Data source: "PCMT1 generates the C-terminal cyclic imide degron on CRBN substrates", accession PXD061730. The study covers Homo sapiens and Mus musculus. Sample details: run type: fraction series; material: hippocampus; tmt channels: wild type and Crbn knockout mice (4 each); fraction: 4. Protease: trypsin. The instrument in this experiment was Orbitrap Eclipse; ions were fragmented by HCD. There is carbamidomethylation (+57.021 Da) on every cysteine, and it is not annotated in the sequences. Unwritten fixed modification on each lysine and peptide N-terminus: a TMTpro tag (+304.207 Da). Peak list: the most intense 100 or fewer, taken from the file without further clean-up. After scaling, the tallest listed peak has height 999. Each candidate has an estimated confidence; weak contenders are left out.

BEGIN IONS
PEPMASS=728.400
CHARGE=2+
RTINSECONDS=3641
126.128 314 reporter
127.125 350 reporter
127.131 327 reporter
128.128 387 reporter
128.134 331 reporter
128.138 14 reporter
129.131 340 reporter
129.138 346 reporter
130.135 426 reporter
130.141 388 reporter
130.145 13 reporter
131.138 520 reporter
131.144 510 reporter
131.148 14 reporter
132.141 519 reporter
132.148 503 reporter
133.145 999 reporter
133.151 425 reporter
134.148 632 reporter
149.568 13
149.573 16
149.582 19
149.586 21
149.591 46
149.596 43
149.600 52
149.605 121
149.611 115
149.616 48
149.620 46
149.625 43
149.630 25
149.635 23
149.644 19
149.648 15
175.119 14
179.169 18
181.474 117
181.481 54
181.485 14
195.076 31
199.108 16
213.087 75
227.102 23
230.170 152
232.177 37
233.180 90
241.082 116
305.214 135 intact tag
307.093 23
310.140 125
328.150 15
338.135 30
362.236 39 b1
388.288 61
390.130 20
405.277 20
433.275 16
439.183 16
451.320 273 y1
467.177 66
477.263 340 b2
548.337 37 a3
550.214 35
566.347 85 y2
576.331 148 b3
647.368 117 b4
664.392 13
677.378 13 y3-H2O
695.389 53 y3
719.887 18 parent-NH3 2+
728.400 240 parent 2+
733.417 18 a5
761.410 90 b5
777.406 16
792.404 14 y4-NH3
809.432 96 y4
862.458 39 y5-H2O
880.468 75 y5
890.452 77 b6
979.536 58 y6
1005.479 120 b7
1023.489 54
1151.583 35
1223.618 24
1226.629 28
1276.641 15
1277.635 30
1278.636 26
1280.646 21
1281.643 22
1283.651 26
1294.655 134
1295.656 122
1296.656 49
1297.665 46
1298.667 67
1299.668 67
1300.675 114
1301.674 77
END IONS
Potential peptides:
1. GDVANEDK 99%
Elemental formula: C49[13C]14H104N12[15N]4O22
Calculated monoisotopic mass: 1454.7862 Da
Explained intensity: 77%
Cleavages seen: 7 of 7
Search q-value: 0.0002
Order not shown by the fragments: none